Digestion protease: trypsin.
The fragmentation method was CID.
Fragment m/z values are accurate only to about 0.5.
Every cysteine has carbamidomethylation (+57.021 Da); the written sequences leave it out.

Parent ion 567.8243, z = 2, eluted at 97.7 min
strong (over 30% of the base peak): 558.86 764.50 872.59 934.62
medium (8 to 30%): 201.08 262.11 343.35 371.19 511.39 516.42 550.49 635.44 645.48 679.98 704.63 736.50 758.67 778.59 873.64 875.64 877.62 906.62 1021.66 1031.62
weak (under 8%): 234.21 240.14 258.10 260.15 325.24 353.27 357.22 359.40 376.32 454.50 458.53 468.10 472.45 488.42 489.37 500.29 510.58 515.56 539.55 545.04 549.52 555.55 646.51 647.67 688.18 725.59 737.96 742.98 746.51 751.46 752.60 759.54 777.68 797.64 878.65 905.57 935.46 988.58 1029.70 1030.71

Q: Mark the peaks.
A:
b2 201.08
b3-H2O 240.14
b3 258.10
y2 260.15
a4 343.35
b4-H2O 353.27
y3 359.40
b4 371.19
y4 488.42
b5 500.29
y9 2+ 511.39
precursor-H2O 2+ 558.86
y5 635.44
y6-H2O 746.51
y6 764.50
b8 875.64
y7 877.62
y7 iso1 878.65
y8 934.62
y8 iso1 935.46
b9 988.58
y9 1021.66

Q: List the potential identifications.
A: LSGIEFEVLK
Match probability: 0.99

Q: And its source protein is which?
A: DUF4393 domain-containing protein (NWMN_0274, A0A0H3KFS4), residues 246 to 255.

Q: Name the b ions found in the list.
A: b2, b3, b4, b5, b8 and b9.

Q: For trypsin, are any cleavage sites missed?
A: None were missed.